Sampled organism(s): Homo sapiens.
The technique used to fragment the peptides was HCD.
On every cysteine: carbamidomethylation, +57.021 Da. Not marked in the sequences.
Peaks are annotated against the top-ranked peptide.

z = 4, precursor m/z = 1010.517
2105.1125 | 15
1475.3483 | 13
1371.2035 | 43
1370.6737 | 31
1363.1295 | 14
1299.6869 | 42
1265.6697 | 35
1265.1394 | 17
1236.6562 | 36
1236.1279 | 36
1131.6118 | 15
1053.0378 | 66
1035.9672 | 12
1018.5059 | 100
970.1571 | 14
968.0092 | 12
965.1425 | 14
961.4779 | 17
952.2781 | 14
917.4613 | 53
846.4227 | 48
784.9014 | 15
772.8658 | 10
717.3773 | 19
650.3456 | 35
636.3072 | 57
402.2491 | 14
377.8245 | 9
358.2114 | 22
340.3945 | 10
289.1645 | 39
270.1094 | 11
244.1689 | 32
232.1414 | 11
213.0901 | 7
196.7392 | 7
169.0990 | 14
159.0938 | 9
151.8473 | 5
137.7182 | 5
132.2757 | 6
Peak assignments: 232.1414 is y2 | 289.1645 is y3 | 402.2491 is y4 | 717.3773 is y6 | 846.4227 is y7 | 917.4613 is y8 | 1018.5059 is y9 | 1131.6118 is y10 | 1299.6869 is y12 | 650.3456 is y12++ | 784.9014 is y15++ | 968.0092 is y19++ | 2105.1125 is b18 | 1053.0378 is b18++ | 1236.1279 is b22++ | 1370.6737 is b25++ | 970.1571 is b27+++ | 169.0990 is int PA | 213.0901 is int PD | 270.1094 is int GPD | 159.0938 is imm. W
Peptide call: PIAMTVPRKSDLFQEDLYPPTAGPDPALTAEEWLGGR
Chance of being right: 90%
PTMs: none
Chemical formula: C182H280N46O56S
Backbone bonds with an ion: 11 of 36
Source protein: Coronin-1A (CORO1A, P31146)
Position in protein: 347-383
Protein's organism: Homo sapiens
Precursor neutral mass: 4038.039 Da
Residues the ladder does not order: P1-Y18, P19-A22, G23-D25, P26-A27, E32-W33, G36-R37